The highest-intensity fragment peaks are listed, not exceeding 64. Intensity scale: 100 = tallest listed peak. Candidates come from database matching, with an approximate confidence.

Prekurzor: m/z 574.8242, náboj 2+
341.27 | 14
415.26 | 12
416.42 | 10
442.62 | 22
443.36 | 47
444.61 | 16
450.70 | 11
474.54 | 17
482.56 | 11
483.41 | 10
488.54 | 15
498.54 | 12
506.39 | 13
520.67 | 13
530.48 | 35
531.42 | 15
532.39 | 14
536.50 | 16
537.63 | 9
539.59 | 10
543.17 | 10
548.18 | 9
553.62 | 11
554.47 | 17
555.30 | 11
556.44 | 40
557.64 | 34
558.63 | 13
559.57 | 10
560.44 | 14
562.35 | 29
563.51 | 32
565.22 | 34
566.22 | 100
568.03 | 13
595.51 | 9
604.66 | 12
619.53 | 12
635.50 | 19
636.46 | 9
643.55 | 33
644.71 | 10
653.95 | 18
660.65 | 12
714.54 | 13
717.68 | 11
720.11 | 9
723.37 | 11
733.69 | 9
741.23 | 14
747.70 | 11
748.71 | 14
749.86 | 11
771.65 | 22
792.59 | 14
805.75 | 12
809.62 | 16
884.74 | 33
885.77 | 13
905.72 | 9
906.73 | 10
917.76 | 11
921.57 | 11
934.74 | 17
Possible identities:
1) YTLQINALGR | very high, 98%
Formula: C51H85N15O15
Share of listed intensity explained: 28%
Bond coverage: 5 of 9
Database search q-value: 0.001
Observed mass: 1147.634 Da
Matched peaks: 488.54: b4-H2O | 506.39: b4 | 530.48: y5 | 531.42: y5 M+1 | 566.22: precursor-H2O++ | 619.53: b5 | 643.55: y6 | 644.71: y6 M+1 | 771.65: y7 | 884.74: y8 | 885.77: y8 M+1 | 917.76: b8

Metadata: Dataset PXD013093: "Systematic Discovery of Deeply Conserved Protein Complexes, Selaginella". Sample species: Selaginella moellendorffii. Recorded for this sample: run type: fraction series; material: green tissue; extract: native protein extract, size exclusion chromatography; fraction: SEC fraction 23. Proteins were subjected to digestion with trypsin. Recorded on Orbitrap Fusion Lumos. Fragment masses are of low resolution, good to about 0.5 m/z.